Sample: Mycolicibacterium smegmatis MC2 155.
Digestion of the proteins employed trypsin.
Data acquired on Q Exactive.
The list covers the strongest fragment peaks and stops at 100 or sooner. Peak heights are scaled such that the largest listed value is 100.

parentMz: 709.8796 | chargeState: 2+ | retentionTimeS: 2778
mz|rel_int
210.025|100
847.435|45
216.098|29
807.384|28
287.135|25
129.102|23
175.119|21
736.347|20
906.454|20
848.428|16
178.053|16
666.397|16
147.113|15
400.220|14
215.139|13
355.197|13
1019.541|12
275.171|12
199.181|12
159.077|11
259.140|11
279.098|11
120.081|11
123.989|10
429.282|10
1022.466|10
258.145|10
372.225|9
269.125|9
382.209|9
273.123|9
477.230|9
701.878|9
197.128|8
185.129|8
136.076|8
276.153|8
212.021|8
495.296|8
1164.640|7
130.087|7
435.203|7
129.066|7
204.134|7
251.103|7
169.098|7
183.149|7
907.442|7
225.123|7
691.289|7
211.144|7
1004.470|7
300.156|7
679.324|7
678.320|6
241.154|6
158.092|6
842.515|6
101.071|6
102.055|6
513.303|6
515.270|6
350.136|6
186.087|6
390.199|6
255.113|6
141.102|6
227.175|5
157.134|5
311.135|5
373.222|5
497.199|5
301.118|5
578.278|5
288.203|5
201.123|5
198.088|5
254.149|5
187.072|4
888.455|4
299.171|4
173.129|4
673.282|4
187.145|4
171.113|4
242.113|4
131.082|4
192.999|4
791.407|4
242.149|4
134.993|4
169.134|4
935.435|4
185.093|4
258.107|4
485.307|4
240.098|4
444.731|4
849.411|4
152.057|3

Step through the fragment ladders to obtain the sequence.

Converting the precursor at m/z 709.8796 (2+) to neutral mass gives 1417.745 Da.

y ions in order from the C-terminus, measured from water plus a proton (19.018):
y1 147.113: +128.095 = K
y2 204.134: +57.021 = G
y3 275.171: +71.037 = A
y4 390.199: +115.028 = D
y5 477.230: +87.031 = S
y6 578.278: +101.048 = T
y7 679.324: +101.046 = T
y8 736.347: +57.023 = G
y9 807.384: +71.037 = A
y10 906.454: +99.070 = V
y11 1019.541: +113.087 = L/I
The gap from the last y ion to the whole peptide (MH+) is 399.21, which corresponds to a stretch of undetermined residues

b ladder, starting at 1.007 for a proton, read from the N-terminus:
b2 159.077: +158.070 = a gap, perhaps A + S, or G + T
b3 216.098: +57.021 = G
b4 287.135: +71.037 = A
b5 400.220: +113.085 = L/I
b6 513.303: +113.083 = L/I

Combined: [158.070]GALLVAGTTSDAGK. These steps give only the mass of each gap. Leu and Ile weigh the same, so both are written L.

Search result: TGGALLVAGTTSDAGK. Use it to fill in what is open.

Gap 158.070 -> TG (158.069)
Calculated mass 1417.741 Da; observed 1417.745 Da.

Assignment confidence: 99%
Ions assigned: 147.113 y1 +K, 204.134 y2 +G, 275.171 y3 +A, 390.199 y4 +D, 477.230 y5 +S, 578.278 y6 +T, 679.324 y7 +T, 736.347 y8 +G, 807.384 y9 +A, 906.454 y10 +V, 1019.541 y11 +L, 159.077 b2 +TG, 216.098 b3 +G, 287.135 b4 +A, 400.220 b5 +L, 513.303 b6 +L, 129.102 y1-H2O, 130.087 y1-NH3, 258.145 y3-NH3, 198.088 b3-H2O, 269.125 b4-H2O, 382.209 b5-H2O, 495.296 b6-H2O, 131.082 a2, 259.140 a4, 372.225 a5, 485.307 a6, 186.087 internal-GGA, 242.149 internal-GAL, 299.171 internal-GGAL